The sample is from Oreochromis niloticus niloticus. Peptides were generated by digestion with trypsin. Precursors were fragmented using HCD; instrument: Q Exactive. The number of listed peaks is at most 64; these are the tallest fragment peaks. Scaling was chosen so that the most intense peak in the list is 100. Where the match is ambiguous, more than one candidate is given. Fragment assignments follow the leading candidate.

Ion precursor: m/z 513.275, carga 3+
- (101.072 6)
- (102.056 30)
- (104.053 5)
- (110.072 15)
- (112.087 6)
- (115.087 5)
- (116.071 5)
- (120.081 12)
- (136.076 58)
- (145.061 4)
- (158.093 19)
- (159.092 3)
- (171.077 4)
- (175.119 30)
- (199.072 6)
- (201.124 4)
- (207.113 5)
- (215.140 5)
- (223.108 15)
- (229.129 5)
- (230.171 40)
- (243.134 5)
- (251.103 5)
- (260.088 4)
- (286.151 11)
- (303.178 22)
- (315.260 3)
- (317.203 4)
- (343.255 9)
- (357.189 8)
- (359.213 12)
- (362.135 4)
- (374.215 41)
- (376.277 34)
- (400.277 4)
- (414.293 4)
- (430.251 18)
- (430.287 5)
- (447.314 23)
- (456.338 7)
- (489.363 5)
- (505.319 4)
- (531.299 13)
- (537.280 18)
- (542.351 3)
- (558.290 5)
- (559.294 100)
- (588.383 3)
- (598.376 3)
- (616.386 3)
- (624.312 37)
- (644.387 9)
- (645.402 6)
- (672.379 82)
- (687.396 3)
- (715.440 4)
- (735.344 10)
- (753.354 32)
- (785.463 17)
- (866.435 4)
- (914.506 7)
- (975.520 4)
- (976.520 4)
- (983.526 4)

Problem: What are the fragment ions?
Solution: y1 +R = 175.119 | y3 +GA = 303.178 | y4 +A = 374.215 | y5 +Y = 537.280 | y6 +S = 624.312 | y7 +E = 753.354 | y8 +L = 866.435 | b1 +(tmt)-E = 359.213 | b2 +A = 430.251 | b3 +E = 559.294 | b4 +L = 672.379 | b5 +L = 785.463 | b6 +E = 914.506 | y1-NH3 = 158.093 | y2-NH3 = 229.129 | y3-NH3 = 286.151 | y4-NH3 = 357.189 | y7-H2O = 735.344 | b7-H2O = 983.526 | a3 = 531.299 | a4 = 644.387 | int(EL-CO) = 215.140 | int(SY-CO) = 223.108 | int(EL) = 243.134 | int(SY) = 251.103 | Imm-E = 102.056 | Imm-R-NH3 = 112.087 | Imm-Y = 136.076 | tag ion = 230.171

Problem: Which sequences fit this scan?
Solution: (tmt)-EAELLESYAGAR
Estimated confidence: 0.99

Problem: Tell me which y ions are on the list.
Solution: y1, y3, y4, y5, y6, y7 and y8.